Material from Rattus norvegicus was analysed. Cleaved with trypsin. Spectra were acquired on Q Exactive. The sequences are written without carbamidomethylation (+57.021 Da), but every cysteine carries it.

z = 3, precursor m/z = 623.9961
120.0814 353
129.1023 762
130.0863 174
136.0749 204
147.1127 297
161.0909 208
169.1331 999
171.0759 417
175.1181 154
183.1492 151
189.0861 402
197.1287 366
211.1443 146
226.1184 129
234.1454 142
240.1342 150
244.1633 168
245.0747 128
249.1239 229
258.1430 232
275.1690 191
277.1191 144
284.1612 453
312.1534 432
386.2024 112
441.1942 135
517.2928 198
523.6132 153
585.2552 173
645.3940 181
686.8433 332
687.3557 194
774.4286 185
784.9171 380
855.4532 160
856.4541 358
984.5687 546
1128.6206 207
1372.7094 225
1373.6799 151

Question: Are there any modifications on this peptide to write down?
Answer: No modifications to list.

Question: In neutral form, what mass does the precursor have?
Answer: It comes to 1868.966 Da, via (m/z − 1.00728) × 3.

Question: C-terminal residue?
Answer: Lysine, K.

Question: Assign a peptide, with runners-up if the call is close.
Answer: STLPVDEGSPLEKLEQK
P(correct): 99%

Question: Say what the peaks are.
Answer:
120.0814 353 n/a
129.1023 762 y1-H2O
130.0863 174 y1-NH3
136.0749 204 n/a
147.1127 297 y1
161.0909 208 a2
169.1331 999 PV-CO internal
171.0759 417 b2-H2O
175.1181 154 n/a
183.1492 151 LP-CO internal
189.0861 402 b2
197.1287 366 PV internal
211.1443 146 LP internal
226.1184 129 n/a
234.1454 142 n/a
240.1342 150 n/a
244.1633 168 n/a
245.0747 128 DE internal
249.1239 229 n/a
258.1430 232 y2-NH3
275.1690 191 y2
277.1191 144 n/a
284.1612 453 b3-H2O
312.1534 432 PVD internal
386.2024 112 y3-H2O
441.1942 135 PVDE internal
517.2928 198 y4
523.6132 153 n/a
585.2552 173 n/a
645.3940 181 y5
686.8433 332 y12++
687.3557 194 n/a
774.4286 185 y6
784.9171 380 y14++
855.4532 160 n/a
856.4541 358 n/a
984.5687 546 y8
1128.6206 207 y10
1372.7094 225 y12
1373.6799 151 n/a

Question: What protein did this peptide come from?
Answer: Microtubule-associated protein 4 (Map4, Q5M7W5), residues 610 to 626.